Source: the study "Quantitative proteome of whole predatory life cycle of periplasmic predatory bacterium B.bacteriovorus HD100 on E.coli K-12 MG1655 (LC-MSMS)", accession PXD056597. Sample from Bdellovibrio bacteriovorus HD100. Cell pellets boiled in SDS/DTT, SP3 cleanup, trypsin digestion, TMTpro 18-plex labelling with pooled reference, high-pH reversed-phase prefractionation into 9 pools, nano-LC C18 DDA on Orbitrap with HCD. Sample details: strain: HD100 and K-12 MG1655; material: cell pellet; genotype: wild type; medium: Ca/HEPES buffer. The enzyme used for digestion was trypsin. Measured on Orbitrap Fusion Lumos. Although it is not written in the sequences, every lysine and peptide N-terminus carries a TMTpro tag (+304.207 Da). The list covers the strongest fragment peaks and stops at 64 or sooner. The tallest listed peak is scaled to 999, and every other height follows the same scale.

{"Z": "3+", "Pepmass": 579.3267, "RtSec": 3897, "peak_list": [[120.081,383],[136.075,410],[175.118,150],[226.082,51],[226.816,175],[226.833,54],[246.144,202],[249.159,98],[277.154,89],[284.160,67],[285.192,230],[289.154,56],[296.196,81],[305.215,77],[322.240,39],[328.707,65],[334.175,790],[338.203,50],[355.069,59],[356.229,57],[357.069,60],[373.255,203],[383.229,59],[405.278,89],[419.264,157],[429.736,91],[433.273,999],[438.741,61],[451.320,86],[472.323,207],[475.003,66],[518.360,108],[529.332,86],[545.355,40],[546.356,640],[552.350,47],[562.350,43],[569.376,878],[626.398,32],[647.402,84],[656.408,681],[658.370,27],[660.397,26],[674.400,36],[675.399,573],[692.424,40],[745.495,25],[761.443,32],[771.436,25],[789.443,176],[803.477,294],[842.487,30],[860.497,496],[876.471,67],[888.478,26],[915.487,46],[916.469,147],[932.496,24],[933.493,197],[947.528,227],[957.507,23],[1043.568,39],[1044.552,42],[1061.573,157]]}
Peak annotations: imm(F) 120.081, y1 175.118, internal-SPV 284.160, y5++ 285.192, internal-PVV 296.196, cleaved tag 305.215, y6++ 328.707, y3-NH3 356.229, y3 373.255, internal-SPVV 383.229, a1 405.278, b1 433.273, y4 472.323, a2 518.360, b2-NH3 529.332, b2 546.356, y5-NH3 552.350, y5 569.376, a3 647.402, y6 656.408, b3-NH3 658.370, b3 675.399, a4 761.443, b4-H2O 771.436, b4 789.443, y7 803.477, y8-H2O 842.487, y8 860.497, b5 876.471, b6-H2O 915.487, b6-NH3 916.469, b6 933.493, y9 947.528, y10-H2O 1043.568, y10-NH3 1044.552, y10 1061.573
Top hit: QLENSGFSPVVVR (99%)
PTMs: only the fixed ones | Theoretical neutral mass: 1734.9589 Da | Error: -0.4 ppm | Species: Bdellovibrio bacteriovorus | Neutral mass: 1734.958 Da | Residues whose order the peaks leave open: none